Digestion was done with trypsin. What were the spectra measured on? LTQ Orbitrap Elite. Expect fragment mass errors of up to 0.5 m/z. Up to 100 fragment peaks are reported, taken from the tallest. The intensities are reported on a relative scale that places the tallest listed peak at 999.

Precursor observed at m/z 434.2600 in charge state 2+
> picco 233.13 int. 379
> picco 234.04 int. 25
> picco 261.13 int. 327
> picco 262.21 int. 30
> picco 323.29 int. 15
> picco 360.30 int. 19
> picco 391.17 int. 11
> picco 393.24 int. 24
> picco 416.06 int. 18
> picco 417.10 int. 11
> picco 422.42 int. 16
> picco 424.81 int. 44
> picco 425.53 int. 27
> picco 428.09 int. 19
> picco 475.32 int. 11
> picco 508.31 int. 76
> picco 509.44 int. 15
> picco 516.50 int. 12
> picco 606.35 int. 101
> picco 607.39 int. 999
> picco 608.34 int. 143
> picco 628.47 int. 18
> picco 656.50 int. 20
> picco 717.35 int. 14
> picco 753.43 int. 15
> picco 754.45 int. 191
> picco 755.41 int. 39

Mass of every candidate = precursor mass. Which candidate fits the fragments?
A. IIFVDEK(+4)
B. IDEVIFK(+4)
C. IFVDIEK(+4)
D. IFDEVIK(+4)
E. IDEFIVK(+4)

Option C. Matched b and y fragment ions: 2 for A, 2 for B, 8 for C, 4 for D and 2 for E.

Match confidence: near certain
Fragment matches:
393.24: y3
508.31: y4
607.39: y5
754.45: y6
261.13: b2
717.35: b6
233.13: a2
509.44: y4 13C
608.34: y5 13C
755.41: y6 13C